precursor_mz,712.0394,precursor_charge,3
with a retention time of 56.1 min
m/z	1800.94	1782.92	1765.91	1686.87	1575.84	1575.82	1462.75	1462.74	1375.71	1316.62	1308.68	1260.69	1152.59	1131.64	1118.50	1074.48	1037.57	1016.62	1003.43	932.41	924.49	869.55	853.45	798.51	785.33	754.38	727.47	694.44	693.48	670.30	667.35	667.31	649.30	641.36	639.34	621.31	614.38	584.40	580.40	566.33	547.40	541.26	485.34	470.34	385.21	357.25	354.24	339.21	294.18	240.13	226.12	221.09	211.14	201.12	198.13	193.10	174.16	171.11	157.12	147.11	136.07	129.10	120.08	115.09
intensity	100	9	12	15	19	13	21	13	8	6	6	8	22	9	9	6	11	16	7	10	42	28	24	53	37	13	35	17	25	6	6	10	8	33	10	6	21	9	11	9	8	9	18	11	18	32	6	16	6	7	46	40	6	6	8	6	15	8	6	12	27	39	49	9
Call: YGLPQLSDEDFAALEKPLK - almost certain, 99%
Mods: none | Elemental formula: C98H152N22O31 | Theoretical neutral mass: 2133.0994 Da | Share of listed intensity explained: 61% | Bonds covered: 15 of 18 | Measured neutral mass: 2133.096 Da | Order taken from the database: Y1-G2, P4-Q5, P17-L18
Fragment annotation: 147.11 [y1] | 357.25 [y3] | 485.34 [y4] | 614.38 [y5] | 727.47 [y6] | 798.51 [y7] | 869.55 [y8] | 1016.62 [y9] | 1131.64 [y10] | 566.33 [y10^2] | 1260.69 [y11] | 1375.71 [y12] | 1462.74 [y13] | 1575.82 [y14] | 1800.94 [y16] | 221.09 [b2] | 1118.50 [b10] | 129.10 [y1-H2O] | 1686.87 [y15-NH3] | 1782.92 [y16-H2O] | 193.10 [a2] | 171.11 [int. GL] | 198.13 [int. PQ-CO] | 201.12 [int. LS] | 211.14 [int. LP] | 226.12 [int. PQ] | 339.21 [int. LPQ] | 385.21 [int. AALE] | 541.26 [int. PQLSD] | 670.30 [int. PQLSDE] | 120.08 [Imm-F] | 136.07 [Imm-Y]

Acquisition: Digest: trypsin.